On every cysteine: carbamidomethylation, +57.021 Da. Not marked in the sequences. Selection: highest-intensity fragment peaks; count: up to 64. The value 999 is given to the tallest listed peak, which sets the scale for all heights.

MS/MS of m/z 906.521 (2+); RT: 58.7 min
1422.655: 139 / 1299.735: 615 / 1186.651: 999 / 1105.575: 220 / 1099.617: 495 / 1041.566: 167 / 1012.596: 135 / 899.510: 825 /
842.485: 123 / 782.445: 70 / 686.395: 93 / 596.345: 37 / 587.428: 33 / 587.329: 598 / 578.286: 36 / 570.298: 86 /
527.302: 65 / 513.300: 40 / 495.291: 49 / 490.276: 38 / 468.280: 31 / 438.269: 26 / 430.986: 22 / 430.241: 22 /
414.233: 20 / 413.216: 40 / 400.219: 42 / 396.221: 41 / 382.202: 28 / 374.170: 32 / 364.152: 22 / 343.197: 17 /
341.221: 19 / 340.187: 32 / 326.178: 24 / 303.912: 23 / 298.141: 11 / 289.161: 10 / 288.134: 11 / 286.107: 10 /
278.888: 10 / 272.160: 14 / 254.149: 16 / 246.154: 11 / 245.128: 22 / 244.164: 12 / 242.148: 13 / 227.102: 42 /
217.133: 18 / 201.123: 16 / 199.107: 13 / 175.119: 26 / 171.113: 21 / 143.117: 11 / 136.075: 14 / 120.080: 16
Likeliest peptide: AVTAGLLSSLGGVVPPFAR
Confidence in the match: secure
Also possible: none close
Modified residues: none | Molecular formula: C83H138N22O23 | Calculated mass: 1811.0305 Da | Explained intensity: 80% | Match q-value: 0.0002 | Measured neutral mass: 1811.027 Da
Fragment ions:
- 120.080: immonium F
- 143.117: a2
- 171.113: b2
- 175.119: y1
- 201.123: internal VT
- 217.133: internal PF-28
- 242.148: internal AGL
- 244.164: a3
- 245.128: internal PF
- 246.154: y2
- 254.149: b3-18
- 272.160: b3
- 343.197: b4
- 382.202: b5-18
- 400.219: b5
- 413.216: internal PPFA
- 490.276: y4
- 495.291: b6-18
- 513.300: b6
- 570.298: y5-17
- 587.329: y5
- 686.395: y6
- 782.445: b9-18
- 842.485: y8
- 899.510: y9
- 1012.596: y10
- 1099.617: y11
- 1186.651: y12
- 1299.735: y13

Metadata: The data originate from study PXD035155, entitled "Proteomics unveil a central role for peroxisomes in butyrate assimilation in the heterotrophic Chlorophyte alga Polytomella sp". Species sampled: Polytomella sp. SAG 198.80. Protease: trypsin. For these measurements the instrument was Q Exactive HF.